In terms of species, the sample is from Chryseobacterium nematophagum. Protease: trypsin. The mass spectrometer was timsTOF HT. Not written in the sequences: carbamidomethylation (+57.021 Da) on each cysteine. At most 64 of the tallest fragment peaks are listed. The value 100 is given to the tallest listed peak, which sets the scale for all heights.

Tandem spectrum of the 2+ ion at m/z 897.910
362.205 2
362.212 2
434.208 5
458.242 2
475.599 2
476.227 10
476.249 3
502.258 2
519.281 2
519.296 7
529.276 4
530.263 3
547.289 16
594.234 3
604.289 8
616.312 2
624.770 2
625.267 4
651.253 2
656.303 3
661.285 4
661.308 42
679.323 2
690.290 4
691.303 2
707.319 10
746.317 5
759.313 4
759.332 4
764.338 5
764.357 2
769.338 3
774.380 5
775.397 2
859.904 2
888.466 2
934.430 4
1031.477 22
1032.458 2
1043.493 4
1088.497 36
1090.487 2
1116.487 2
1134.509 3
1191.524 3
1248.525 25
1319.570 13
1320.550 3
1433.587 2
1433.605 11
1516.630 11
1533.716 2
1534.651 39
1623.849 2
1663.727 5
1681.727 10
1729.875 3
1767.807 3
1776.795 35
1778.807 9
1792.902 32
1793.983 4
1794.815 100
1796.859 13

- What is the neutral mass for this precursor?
  1793.805 Da = 2 × (m/z − 1.00728).

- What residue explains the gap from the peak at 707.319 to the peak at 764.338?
  Measured gap 57.019 versus residue mass 57.021: a match to glycine (G).

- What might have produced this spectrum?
  IFTNACGPCIGQWDR
Match probability: 0.99

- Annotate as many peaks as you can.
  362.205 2 b3
362.212 2 ?
434.208 5 int FTNA
458.242 2 b4-H2O
475.599 2 ?
476.227 10 y3
476.249 3 b4
502.258 2 ?
519.281 2 ?
519.296 7 a5
529.276 4 b5-H2O
530.263 3 b5-NH3
547.289 16 b5
594.234 3 ?
604.289 8 y4
616.312 2 ?
624.770 2 y10 2+
625.267 4 ?
651.253 2 ?
656.303 3 ?
661.285 4 ?
661.308 42 y5
679.323 2 a6
690.290 4 b6-NH3
691.303 2 ?
707.319 10 b6
746.317 5 b7-H2O
759.313 4 y13-NH3 2+
759.332 4 ?
764.338 5 b7
764.357 2 ?
769.338 3 ?
774.380 5 y6
775.397 2 ?
859.904 2 ?
888.466 2 ?
934.430 4 y7
1031.477 22 y8
1032.458 2 ?
1043.493 4 ?
1088.497 36 y9
1090.487 2 ?
1116.487 2 b10-H2O
1134.509 3 b10
1191.524 3 b11
1248.525 25 y10
1319.570 13 b12
1320.550 3 ?
1433.587 2 ?
1433.605 11 y12
1516.630 11 y13-H2O
1533.716 2 ?
1534.651 39 y13
1623.849 2 ?
1663.727 5 y14-H2O
1681.727 10 y14
1729.875 3 ?
1767.807 3 ?
1776.795 35 ?
1778.807 9 ?
1792.902 32 ?
1793.983 4 ?
1794.815 100 precursor
1796.859 13 ?

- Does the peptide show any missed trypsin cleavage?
  Missed cleavages: none.

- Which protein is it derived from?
  Aconitate hydratase A (D1632_00970, A0A3M7LEP3), residues 418 to 432 (not unique: other genes encoding it, 1).

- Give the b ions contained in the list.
  b3, b4, b5, b6, b7, b10, b11 and b12.